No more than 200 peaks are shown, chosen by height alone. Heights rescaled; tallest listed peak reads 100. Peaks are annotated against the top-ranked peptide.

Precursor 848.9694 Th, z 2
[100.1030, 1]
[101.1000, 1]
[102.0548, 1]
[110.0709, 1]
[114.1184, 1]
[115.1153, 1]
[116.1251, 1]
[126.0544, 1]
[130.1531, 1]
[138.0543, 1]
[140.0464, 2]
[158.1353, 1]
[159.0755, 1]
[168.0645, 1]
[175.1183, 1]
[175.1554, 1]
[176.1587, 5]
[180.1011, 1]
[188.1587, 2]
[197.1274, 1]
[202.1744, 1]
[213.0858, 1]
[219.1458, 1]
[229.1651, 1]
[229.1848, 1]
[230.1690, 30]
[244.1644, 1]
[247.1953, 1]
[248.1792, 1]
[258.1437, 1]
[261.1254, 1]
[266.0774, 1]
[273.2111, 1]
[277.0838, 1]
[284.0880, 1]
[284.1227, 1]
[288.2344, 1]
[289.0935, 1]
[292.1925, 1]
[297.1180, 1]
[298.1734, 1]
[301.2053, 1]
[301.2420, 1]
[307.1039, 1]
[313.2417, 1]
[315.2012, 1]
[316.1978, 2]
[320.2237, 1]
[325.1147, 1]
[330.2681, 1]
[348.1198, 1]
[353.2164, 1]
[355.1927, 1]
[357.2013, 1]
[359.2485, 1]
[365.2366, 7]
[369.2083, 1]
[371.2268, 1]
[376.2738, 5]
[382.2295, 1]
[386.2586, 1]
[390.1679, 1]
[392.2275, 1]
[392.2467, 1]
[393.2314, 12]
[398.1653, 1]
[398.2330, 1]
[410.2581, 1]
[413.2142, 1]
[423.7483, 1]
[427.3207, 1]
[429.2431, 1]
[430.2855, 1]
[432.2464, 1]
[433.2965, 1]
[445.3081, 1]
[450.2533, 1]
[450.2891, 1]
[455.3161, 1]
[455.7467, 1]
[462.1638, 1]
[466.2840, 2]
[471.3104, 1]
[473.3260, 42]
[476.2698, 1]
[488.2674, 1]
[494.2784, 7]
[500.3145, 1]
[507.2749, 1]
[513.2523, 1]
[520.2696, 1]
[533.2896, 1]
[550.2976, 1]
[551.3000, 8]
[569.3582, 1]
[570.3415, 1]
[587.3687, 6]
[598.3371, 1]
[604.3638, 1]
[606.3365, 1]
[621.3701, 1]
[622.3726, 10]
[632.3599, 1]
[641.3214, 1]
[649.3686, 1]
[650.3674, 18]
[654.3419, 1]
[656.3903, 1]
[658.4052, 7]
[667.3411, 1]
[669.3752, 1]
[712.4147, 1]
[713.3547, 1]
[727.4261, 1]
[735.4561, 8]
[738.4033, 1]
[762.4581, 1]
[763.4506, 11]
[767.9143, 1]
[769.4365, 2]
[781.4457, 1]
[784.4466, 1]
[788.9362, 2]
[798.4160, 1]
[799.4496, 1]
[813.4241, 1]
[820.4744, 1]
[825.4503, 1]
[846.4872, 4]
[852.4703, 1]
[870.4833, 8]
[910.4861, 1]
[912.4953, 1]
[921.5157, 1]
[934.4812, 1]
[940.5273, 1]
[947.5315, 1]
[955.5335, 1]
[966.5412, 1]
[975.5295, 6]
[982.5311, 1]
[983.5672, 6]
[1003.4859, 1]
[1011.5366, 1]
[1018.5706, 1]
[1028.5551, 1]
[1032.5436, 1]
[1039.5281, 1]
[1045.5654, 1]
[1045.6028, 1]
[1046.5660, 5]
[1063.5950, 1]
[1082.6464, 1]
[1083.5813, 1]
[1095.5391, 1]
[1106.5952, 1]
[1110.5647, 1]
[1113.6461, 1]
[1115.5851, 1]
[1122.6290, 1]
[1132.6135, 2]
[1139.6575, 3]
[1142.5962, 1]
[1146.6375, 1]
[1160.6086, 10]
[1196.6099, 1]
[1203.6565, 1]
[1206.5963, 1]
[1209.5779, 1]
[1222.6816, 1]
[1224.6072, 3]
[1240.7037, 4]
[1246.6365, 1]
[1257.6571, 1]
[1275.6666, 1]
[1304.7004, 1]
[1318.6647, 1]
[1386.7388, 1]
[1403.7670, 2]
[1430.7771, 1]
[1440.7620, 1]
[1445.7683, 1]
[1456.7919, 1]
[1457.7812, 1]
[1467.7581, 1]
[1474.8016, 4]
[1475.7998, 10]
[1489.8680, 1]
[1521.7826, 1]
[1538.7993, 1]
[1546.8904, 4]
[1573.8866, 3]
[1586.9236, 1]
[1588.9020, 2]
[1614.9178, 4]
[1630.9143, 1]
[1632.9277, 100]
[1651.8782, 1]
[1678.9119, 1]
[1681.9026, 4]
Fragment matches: y1 +K(+229.16) (376.2738), y2 +P (473.3260), y3 +N (587.3687), y4 +A (658.4052), y6 +M(+15.99)E (934.4812), y8 +VI (1146.6375), y9 +G (1203.6565), y10 +T (1304.7004), b1 +(+229.16)-Y (393.2314), b2 +T (494.2784), b3 +G (551.3000), b4 +V (650.3674), b5 +I (763.4506), b6 +M(+15.99) (910.4861), b7 +E (1039.5281), b8 +A (1110.5647), b9 +N (1224.6072), y1-NH3 (359.2485), y2-H2O (455.3161), y3-H2O (569.3582), y3-NH3 (570.3415), y5-H2O (769.4365), y6-CH4SO (870.4833), y7-CH4SO (983.5672), y9-CH4SO (1139.6575), y10-CH4SO (1240.7037), b2-H2O (476.2698), b3-H2O (533.2896), b4-H2O (632.3599), b6-CH4SO (846.4872), b7-CH4SO (975.5295), b8-CH4SO (1046.5660), b9-CH4SO (1160.6086), b9-H2O (1206.5963), b10-CH4SO (1257.6571), a1 (365.2366), a2 (466.2840), a4 (622.3726), a5 (735.4561), a7 (1011.5366), a9 (1196.6099), TGV internal (258.1437), M(+15.99)EA internal (348.1198), TGVI internal (371.2268), IM(+15.99)E internal (390.1679), M(+15.99)EAN internal (462.1638), immonium E (102.0548), tag ion (230.1690)
Interpretation: (+229.16)-YTGVIM(+15.99)EANPK(+229.16) (high, 99%)
PTMs: a TMT 6/10/11-plex tag on the N-terminus, oxidation on M6 and a TMT 6/10/11-plex tag on K11
Calculated mass: 1695.9271 Da
Error: -1.7 ppm
Intensity explained: 54%
Protein match: VWFA domain-containing protein (NEMVEDRAFT_v1g207953, A7S7E3)

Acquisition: The sample comes from Nematostella vectensis. Recorded for this sample: material: decellularized mesoglea (extracellular matrix). The peptides come from proteins digested with trypsin. Acquisition was done on Q Exactive.